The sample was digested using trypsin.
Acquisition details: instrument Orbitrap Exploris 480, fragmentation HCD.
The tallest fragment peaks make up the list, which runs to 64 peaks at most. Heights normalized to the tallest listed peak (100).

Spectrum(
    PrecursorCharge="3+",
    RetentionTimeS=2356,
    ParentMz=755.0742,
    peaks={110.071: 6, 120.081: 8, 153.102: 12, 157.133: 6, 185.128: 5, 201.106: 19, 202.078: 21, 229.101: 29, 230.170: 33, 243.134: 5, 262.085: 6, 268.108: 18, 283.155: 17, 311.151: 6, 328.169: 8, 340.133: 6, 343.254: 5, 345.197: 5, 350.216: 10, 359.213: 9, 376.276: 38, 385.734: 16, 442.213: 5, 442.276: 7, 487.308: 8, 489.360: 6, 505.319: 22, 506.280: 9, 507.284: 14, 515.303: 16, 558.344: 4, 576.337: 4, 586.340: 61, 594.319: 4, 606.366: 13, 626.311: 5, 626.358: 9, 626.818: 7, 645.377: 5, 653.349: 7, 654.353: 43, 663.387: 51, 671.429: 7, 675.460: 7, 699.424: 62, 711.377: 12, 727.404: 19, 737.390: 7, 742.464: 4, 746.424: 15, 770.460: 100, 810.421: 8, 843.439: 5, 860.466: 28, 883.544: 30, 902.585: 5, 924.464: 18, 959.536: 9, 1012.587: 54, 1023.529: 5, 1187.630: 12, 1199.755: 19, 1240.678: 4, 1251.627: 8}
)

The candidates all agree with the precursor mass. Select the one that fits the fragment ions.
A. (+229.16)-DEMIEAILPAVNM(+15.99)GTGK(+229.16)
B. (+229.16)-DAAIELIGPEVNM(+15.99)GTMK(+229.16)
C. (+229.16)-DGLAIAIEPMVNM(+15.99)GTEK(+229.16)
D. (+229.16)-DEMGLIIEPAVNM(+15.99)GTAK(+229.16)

C fits best.

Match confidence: 0.99
Interpreted peaks:
770.460,b_6
699.424,b_5
586.340,b_4
1012.587,b_8
663.387,y_4
376.276,y_1
230.170,cleaved tag
883.544,b_7
229.101,int. PM
860.466,y_6-CH4SO
505.319,y_2
201.106,int. PM-CO
924.464,y_6
515.303,b_3
746.424,y_5-CH4SO
606.366,y_3
1187.630,y_9-CH4SO
959.536,y_7-CH4SO
487.308,a_3
328.169,int. PMV
810.421,y_5
1251.627,y_9
671.429,a_5
626.818,y_9^2 iso1
262.085,int. NM(+15.99)
157.133,int. LA-CO
442.213,int. PMVN
626.311,y_9^2
185.128,int. LA
645.377,y_4-H2O
1023.529,y_7
345.197,b_1
243.134,int. IE
742.464,a_6
1240.678,b_10
558.344,a_4
594.319,y_9-CH4SO^2